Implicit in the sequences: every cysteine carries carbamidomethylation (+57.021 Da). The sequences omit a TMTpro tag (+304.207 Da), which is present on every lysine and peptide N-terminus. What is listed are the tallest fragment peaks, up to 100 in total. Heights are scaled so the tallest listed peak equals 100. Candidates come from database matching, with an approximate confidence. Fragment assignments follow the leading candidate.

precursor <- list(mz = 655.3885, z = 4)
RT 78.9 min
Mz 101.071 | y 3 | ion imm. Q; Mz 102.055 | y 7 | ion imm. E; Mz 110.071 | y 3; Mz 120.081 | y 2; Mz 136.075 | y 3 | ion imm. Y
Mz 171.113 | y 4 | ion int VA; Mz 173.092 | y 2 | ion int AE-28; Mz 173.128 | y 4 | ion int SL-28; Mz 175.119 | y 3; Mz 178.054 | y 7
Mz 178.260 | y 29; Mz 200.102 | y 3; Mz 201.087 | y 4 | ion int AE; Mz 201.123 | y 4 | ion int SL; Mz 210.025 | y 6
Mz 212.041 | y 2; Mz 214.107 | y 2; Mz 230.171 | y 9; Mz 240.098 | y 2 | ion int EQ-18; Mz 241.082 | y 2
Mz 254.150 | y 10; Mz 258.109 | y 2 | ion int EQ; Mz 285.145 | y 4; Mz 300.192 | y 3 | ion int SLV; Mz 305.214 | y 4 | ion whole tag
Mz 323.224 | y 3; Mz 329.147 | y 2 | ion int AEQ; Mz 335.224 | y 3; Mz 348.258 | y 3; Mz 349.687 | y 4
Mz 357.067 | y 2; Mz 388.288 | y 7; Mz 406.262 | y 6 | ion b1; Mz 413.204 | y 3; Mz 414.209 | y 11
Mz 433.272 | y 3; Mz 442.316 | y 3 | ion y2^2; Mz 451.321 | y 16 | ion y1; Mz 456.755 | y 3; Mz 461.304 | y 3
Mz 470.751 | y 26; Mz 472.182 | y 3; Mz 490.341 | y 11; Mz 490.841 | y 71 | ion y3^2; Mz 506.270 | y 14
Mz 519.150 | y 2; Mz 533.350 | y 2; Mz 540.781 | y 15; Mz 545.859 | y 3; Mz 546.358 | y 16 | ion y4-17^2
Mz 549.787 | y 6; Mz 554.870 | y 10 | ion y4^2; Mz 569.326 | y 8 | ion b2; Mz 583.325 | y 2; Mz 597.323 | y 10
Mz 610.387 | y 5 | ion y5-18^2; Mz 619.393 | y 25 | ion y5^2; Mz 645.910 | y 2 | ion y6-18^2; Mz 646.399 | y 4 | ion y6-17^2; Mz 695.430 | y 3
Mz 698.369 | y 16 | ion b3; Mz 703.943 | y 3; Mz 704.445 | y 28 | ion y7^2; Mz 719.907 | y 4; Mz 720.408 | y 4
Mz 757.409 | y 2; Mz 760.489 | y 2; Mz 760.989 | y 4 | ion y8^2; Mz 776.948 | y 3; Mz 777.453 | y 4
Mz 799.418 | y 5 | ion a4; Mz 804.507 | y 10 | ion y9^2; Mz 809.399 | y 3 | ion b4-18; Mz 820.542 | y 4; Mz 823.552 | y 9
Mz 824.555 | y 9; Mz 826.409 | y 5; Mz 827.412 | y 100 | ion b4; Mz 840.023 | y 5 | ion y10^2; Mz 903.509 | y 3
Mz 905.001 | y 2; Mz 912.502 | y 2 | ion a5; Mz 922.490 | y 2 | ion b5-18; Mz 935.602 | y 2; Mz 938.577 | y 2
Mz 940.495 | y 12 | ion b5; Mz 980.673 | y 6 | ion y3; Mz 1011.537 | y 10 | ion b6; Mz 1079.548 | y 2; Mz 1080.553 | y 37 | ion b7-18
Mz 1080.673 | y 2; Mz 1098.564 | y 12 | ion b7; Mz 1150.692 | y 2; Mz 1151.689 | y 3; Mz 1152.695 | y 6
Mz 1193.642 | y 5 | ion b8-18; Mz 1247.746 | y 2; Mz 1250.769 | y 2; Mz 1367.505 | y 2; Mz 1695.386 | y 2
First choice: TYEEIASLVAEQPKK
Chance of being right: 99%
Modified residues: only the fixed ones
Elemental formula: C100[13C]21H199N21[15N]6O35
Calculated monoisotopic mass: 2617.5149 Da
Mass error: +3.8 ppm
Taxon: Mus musculus
Residues the ladder does not order: V9-A10

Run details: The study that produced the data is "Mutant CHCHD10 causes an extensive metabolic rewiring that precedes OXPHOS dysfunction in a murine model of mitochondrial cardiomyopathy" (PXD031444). The sample originates from Mus musculus. Conditions of this sample: material: heart. Enzymatic digestion was performed using trypsin. MS/MS on Orbitrap Fusion Lumos, fragmentation by HCD.